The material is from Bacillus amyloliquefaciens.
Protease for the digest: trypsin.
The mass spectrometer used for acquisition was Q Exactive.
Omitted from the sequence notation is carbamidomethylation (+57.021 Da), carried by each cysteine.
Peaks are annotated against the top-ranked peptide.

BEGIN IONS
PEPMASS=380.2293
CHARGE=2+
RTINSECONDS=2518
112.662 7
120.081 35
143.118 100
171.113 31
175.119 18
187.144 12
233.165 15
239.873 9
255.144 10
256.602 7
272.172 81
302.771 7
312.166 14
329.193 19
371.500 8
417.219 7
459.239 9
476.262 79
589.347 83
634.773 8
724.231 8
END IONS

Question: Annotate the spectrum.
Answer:
ion	m/z
immonium F	120.081
a2	143.118
b2	171.113
y1	175.119
y2-NH3	255.144
y2	272.172
y3-NH3	312.166
y3	329.193
y4-NH3	459.239
y4	476.262
y5	589.347

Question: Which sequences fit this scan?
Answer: AVLFGPR
ID confidence: 0.99
Alternative assignments: none

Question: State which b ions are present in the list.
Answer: b2.

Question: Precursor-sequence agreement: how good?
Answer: Computed m/z 380.2292, giving +0.2 ppm error.

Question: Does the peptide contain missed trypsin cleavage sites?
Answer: No missed cleavages.